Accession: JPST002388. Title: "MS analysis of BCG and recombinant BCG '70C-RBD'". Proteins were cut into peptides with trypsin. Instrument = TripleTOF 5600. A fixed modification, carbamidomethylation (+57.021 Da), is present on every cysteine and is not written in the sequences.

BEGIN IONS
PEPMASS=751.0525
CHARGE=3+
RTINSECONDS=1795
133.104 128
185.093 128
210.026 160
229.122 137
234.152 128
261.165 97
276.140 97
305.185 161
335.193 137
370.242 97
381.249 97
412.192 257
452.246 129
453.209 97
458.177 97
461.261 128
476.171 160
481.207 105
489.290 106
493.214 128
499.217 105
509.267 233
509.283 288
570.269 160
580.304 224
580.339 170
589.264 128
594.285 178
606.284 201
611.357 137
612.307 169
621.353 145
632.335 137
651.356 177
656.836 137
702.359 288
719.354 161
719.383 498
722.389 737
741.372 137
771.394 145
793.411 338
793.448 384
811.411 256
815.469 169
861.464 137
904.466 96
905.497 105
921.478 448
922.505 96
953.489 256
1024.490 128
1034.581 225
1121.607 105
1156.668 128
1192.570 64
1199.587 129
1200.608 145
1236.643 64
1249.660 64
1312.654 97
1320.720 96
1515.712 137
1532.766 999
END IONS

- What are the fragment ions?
  1532.766: y(16)
722.389: y(8)
719.383: b(7)
921.478: y(10)
793.411: y(9)
702.359: b(7)-17
953.489: y(19)(2+)
509.267: y(5)
1034.581: y(11)
580.304: y(6)
606.284: b(6)
651.356: y(7)
305.185: y(3)
476.171: b(5)-17
452.246: y(4)
1199.587: b(12)-18
493.214: b(5)
589.264: b(6)-17
499.217: internal-PDAQS
1121.607: y(12)
1312.654: b(13)-18
904.466: y(10)-17
1249.660: y(13)

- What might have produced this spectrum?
  SSGNFLLPDAQSIQAAAAGFASK (confidence 99%)

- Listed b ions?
  b5, b6 and b7.

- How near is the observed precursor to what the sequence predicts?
  The calculated m/z is 751.0500, so the error is +3.4 ppm.

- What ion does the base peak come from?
  The signal at m/z 1532.766 is annotated y(16): the last 16 residues (PDAQSIQAAAAGFASK), charge 1+.